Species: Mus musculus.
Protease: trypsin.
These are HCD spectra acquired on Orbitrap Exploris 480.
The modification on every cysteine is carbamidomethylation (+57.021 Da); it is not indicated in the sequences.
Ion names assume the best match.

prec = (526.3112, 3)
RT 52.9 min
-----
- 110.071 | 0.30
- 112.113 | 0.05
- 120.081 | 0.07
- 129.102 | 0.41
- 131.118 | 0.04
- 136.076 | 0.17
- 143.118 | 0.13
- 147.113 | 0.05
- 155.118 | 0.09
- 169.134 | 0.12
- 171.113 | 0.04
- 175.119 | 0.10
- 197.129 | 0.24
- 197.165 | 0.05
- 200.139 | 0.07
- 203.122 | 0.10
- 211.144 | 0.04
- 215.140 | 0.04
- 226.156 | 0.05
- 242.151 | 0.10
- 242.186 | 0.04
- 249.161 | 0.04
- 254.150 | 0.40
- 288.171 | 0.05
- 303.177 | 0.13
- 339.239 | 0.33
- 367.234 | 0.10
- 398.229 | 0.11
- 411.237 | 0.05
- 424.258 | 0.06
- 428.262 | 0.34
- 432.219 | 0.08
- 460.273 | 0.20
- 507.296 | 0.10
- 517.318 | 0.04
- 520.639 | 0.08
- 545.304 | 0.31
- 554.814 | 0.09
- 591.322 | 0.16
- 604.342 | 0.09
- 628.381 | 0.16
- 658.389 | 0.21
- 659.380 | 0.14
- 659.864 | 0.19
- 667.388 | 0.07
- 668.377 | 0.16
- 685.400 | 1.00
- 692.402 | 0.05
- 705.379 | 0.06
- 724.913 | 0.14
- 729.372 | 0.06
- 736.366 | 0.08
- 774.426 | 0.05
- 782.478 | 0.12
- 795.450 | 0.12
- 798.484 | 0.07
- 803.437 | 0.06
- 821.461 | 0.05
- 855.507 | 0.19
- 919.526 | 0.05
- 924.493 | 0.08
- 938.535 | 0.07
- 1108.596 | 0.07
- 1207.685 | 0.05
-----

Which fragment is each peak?
* 175.119 = y1 +R
* 303.177 = y2 +Q
* 432.219 = y3 +E
* 545.304 = y4 +L
* 658.389 = y5 +I
* 795.450 = y6 +H
* 398.229 = y6²⁺
* 924.493 = y7 +E
* 1108.596 = y9 +AL
* 554.814 = y9²⁺
* 1207.685 = y10 +V
* 604.342 = y10²⁺
* 668.377 = y11²⁺ +Q
* 724.913 = y12²⁺ +L
* 242.186 = b2 +KL
* 782.478 = b7
* 919.526 = b8 +H
* 460.273 = b8²⁺
* 659.380 = y11-H2O²⁺
* 659.864 = y11-NH3²⁺
* 226.156 = b4-H2O²⁺
* 520.639 = precursor-NH3³⁺
* 110.071 = H immonium

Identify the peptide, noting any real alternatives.
KLQVALEHILEQR
Probability correct: 0.99

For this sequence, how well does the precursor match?
The theoretical value, m/z 526.3105, yields a relative error of +1.3 ppm.

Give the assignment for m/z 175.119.
Identity of m/z 175.119: y1 - the last residue (R), charge 1+.

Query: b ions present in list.
b2, b7 and b8.